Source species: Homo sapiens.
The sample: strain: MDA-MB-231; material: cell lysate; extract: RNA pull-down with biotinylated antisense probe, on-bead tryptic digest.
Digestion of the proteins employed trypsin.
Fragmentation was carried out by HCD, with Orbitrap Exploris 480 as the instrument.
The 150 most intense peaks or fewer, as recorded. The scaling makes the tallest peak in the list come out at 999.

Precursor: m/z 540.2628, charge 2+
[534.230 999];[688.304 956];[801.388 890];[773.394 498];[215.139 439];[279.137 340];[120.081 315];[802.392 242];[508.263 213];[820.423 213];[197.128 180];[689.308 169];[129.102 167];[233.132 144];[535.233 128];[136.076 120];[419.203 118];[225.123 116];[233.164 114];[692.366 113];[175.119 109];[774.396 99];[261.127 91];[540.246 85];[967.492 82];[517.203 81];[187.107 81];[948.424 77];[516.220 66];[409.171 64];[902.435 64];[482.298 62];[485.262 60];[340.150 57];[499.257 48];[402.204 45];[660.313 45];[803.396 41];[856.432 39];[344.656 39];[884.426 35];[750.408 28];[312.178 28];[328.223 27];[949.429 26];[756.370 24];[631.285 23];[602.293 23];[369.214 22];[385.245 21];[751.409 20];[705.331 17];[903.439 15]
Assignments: {"120.081": "F immonium", "215.139": "y2-CH4SO", "261.127": "y2-H2O", "279.137": "y2", "328.223": "y3-CH4SO", "344.656": "b6++", "385.245": "y4-CH4SO", "419.203": "b3", "482.298": "y5-CH4SO", "508.263": "precursor-CH4SO++", "516.220": "b4-H2O", "517.203": "b4-NH3", "534.230": "b4", "535.233": "b4 isotope", "631.285": "b5", "660.313": "a6", "688.304": "b6", "689.308": "b6 isotope", "773.394": "a7", "774.396": "a7 isotope", "801.388": "b7", "802.392": "b7 isotope", "803.396": "b7 2nd isotope", "884.426": "b8-CH4SO", "948.424": "b8", "949.429": "b8 isotope"}
Suggested sequence: RFDDPGLM[+15.9949]L
Estimated probability: 99%
Molecular formula: C47H74N12O15S
Calculated mass: 1078.5117 Da
Mass error: -0.6 ppm
Matched intensity: 74%
Source protein: X-ray repair cross-complementing protein 6 (XRCC6, P12956)
Peptide ends: one end was not made by the enzyme